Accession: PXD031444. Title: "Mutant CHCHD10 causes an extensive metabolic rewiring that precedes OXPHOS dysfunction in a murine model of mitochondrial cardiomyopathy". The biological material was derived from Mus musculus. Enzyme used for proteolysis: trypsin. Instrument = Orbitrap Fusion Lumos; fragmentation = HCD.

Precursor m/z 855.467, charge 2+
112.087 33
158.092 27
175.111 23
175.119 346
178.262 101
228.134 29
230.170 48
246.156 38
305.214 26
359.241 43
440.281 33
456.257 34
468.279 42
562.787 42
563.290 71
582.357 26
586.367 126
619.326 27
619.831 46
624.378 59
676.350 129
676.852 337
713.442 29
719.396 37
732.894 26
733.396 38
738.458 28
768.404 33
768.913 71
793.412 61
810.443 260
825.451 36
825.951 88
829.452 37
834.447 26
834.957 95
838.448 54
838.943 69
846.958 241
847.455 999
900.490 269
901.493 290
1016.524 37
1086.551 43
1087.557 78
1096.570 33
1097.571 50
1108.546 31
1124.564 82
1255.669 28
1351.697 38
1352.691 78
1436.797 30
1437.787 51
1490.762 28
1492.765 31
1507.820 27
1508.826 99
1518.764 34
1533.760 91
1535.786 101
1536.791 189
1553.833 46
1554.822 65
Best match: [+304.2071]-YRADAGGELNLAR
Probability correct: 99%
Modified residues: a TMTpro tag on the N-terminus; Chemical formula: C67[13C]7H121N21[15N]2O23; Calculated mass: 1708.9181 Da; Bonds covered: 9 of 12; Observed mass: 1708.919 Da; Order not fixed by the main ion series: A3-D4, G6-E8
Annotated peaks: 175.119: y(1), 246.156: y(2), 359.241: y(3), 586.367: y(5), 829.452: y(8), 900.490: y(9), 1086.551: y(11), 468.279: b(1), 624.378: b(2), 810.443: b(4), 1124.564: b(8), 562.787: b(8)(2+), 619.326: b(9)(2+), 1351.697: b(10), 676.350: b(10)(2+), 732.894: b(11)(2+), 768.404: b(12)(2+), 158.092: y(1)-NH3, 456.257: y(4)-NH3, 793.412: b(4)-NH3, 440.281: a(1), 1096.570: a(8), 846.958: p-NH3(2+), 112.087: imm(R-NH3), 305.214: tag ion, 733.396: b(11)(2+) M+1, 901.493: y(9) M+1